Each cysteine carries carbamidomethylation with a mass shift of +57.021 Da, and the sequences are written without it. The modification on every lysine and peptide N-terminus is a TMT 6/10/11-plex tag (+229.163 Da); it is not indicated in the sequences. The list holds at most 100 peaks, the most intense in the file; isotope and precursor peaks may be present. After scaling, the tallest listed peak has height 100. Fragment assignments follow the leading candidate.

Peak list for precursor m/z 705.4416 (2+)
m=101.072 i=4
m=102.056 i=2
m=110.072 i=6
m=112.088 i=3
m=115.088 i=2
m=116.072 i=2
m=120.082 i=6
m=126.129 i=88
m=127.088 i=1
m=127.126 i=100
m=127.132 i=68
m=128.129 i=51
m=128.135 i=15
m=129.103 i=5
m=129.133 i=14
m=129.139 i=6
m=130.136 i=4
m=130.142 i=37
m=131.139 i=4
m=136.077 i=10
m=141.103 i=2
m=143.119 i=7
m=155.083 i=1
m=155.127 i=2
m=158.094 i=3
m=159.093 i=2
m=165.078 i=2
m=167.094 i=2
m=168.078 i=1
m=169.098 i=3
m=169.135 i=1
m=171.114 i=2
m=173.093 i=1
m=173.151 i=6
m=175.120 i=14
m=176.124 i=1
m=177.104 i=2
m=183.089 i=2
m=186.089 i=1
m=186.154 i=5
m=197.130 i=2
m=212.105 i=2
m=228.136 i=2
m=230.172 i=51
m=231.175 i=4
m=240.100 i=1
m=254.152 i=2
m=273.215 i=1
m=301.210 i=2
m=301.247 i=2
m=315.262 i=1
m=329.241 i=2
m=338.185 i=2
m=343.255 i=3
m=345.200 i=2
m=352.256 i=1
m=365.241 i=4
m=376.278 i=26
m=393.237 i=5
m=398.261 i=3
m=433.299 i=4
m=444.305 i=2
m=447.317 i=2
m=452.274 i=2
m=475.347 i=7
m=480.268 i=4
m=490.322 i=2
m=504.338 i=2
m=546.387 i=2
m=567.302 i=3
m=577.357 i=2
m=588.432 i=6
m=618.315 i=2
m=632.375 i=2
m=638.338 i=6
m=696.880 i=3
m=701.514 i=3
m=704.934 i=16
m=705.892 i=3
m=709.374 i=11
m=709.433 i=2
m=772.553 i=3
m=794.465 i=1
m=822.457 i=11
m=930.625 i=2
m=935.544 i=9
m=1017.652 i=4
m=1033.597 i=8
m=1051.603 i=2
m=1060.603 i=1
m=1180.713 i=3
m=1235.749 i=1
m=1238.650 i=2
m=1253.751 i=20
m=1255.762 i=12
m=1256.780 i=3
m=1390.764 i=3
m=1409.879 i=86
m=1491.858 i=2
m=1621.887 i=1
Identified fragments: 376.278: y1, 475.347: y2, 588.432: y3, 701.514: y4, 772.553: y5, 930.625: y7, 1017.652: y8, 393.237: b1, 480.268: b2, 567.302: b3, 638.338: b4, 709.374: b5, 822.457: b6, 935.544: b7, 365.241: a1, 452.274: a2, 794.465: a6, 1409.879: precursor, 136.077: Imm-Y, 230.172: intact tag, 126.129: reporter ion, 127.126: reporter ion, 127.132: reporter ion, 128.129: reporter ion, 128.135: reporter ion, 129.133: reporter ion, 129.139: reporter ion, 130.136: reporter ion, 130.142: reporter ion, 131.139: reporter ion, 231.175: intact tag isotope
Hits:
1. YSSAALLVK 0.55
2. YSSAAILVK 0.40
Measured neutral mass: 1408.869 Da

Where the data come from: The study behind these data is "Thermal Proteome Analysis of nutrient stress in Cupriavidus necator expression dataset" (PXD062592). Sampled organism(s): Cupriavidus necator H16. Experimental condition: strain: H16; material: cells. The protease here was trypsin. The peptides were measured on Q Exactive. Fragment peaks have been charge-reduced to 1+ wherever their charge could be determined.